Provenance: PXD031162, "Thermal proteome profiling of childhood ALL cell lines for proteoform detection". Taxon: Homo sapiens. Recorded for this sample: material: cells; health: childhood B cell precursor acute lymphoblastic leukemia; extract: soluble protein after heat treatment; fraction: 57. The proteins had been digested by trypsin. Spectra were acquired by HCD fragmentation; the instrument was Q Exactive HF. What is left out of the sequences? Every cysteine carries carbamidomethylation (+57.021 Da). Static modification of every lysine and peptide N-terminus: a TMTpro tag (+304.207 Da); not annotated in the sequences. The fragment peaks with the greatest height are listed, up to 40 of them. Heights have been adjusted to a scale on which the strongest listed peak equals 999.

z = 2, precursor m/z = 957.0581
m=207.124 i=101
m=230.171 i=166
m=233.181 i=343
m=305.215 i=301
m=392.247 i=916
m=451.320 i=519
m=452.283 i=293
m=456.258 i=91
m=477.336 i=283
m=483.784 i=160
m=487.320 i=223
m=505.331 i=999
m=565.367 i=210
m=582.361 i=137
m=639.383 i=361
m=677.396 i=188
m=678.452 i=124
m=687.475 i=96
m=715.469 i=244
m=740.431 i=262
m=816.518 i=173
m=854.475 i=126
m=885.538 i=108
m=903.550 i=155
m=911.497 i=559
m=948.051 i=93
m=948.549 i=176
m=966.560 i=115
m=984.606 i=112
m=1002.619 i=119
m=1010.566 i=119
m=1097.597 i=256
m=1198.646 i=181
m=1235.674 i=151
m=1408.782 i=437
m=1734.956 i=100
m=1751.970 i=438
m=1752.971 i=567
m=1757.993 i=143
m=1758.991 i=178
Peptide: SLPLTSVGNTGMK
Posterior probability: 99%
Modifications: only the fixed ones | Formula: C71[13C]14H147N17[15N]4O25S | Precursor mass error: +3.5 ppm | Share of listed intensity explained: 67% | Bond coverage: 11 of 12 | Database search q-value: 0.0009 | Observed mass: 1912.102 Da
Ions assigned: y1 +K at 451.320, y2 +M at 582.361, y3 +G at 639.383, y4 +T at 740.431, y5 +N at 854.475, y6 +G at 911.497, y7 +V at 1010.566, y8 +S at 1097.597, y9 +T at 1198.646, y11 +PL at 1408.782, b1 +S at 392.247, b2 +L at 505.331, b4 +PL at 715.469, b5 +T at 816.518, b6 +S at 903.550, b7 +V at 1002.619, b2-H2O at 487.320, b6-H2O at 885.538, b7-H2O at 984.606, a2 at 477.336, a4 at 687.475, p-H2O^2 at 948.051, p-NH3^2 at 948.549, cleaved tag at 305.215